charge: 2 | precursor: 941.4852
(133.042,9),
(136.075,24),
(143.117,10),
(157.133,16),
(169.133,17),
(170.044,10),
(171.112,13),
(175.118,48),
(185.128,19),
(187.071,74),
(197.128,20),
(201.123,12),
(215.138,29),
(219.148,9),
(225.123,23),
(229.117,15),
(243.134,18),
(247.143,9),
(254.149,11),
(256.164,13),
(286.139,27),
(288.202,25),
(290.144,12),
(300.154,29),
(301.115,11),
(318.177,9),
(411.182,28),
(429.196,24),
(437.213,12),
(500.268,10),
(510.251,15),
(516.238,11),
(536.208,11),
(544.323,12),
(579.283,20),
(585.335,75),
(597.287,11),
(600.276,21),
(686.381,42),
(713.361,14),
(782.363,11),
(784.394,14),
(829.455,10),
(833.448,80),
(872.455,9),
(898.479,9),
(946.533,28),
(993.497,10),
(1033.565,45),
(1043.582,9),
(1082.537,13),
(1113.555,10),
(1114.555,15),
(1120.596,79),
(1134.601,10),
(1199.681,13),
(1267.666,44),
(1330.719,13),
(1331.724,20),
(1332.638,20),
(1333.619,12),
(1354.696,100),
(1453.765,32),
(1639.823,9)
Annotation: y1 at 175.12; y2 at 288.20; y5 at 585.34; y6 at 686.38; y7 at 833.45; y8 at 946.53; y9 at 1033.57; y10 at 1120.60; y11 at 1267.67; y12 at 1354.70; y13 at 1453.77; y15 at 1639.82; b2 at 243.13; b3 at 300.15; b4 at 429.20; b2-H2O at 225.12; b4-H2O at 411.18; b5-H2O at 510.25; b6-H2O at 597.29; a2 at 215.14; internal-LG-CO at 143.12; internal-LG at 171.11; internal-GE at 187.07; internal-SI at 201.12; internal-EV at 229.12; internal-GEV at 286.14
Hits:
1. ELGEVSFSSIFTPAELR (99%)
Modifications: none
Molecular formula: C85H132N20O28
Calculated monoisotopic mass: 1880.9520 Da
Precursor mass error: +2.0 ppm
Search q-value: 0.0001
Order not fixed by the main ion series: E1-L2, P13-E15

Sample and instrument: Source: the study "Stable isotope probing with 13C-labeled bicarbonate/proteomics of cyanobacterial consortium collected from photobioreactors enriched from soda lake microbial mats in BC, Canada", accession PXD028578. Experimental condition: organism: cyanobacterial consortium (Candidatus Phormidium alkaliphilum with heterotrophic bacteria); material: cell pellet; treatment: 13C-bicarbonate (2% 13C); setting: stirred photobioreactor, 16:8 h light:dark. Enzyme used for proteolysis: trypsin. The spectra come from Q Exactive, and fragmentation was by HCD.